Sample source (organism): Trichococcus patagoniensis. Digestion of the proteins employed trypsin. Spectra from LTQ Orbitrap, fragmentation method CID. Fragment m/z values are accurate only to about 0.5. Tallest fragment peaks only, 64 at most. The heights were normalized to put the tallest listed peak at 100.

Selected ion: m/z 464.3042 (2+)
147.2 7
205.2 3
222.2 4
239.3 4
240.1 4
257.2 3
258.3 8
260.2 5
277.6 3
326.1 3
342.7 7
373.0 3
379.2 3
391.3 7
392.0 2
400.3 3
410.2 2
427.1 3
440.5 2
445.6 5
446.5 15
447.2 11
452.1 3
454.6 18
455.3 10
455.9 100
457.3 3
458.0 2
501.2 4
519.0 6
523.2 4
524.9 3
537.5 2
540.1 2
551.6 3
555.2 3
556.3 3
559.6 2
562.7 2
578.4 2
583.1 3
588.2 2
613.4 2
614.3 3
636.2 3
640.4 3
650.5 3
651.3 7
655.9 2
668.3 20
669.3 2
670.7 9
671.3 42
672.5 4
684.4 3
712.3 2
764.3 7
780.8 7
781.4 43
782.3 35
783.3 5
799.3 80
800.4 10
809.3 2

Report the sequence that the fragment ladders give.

The 2+ precursor ion, m/z 464.3042, has neutral mass 926.594 Da.

From the C-terminus, the y series, with water plus one proton (19.018) as its origin:
y1 147.2: +128.2 = K/Q
y2 260.2: +113.0 = L/I
y 614.3: +354.1 = unidentified residues
y 671.3: +57.0 = G
y 799.3: +128.0 = K/Q
Remaining mass between the last y ion and MH+: 128.3 = K/Q

Starting from a proton (1.007), the b series reads from the N-terminus:
b2 257.2: +256.2 = possibly K/Q + K/Q
b4 427.1: +169.9 = possibly A + V, or G + L/I
b5 555.2: +128.1 = K/Q
b6 668.3: +113.1 = L/I
b7 781.4: +113.1 = L/I
From the last b ion to the whole peptide (MH+ - H2O): 128.2 = K/Q

b 427.1 plus y 614.3 differs from the neutral mass plus two protons by 112.8 = L/I

The matched peptide reads KQGIQIIK and has a calculated mass of 926.591 Da. The mass differences alone cannot distinguish L from I or K from Q.

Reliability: confident
Assigned peaks:
147.2: y1+
257.2: b2+
260.2: y2+
410.2: b4-NH3+
427.1: b4+
455.3: p-H2O++
555.2: b5+
614.3: y5+
651.3: b6-NH3+
668.3: b6+
669.3: b6+ isotope
671.3: y6+
672.5: y6+ isotope
764.3: b7-NH3+
781.4: b7+
799.3: y7+
800.4: y7+ isotope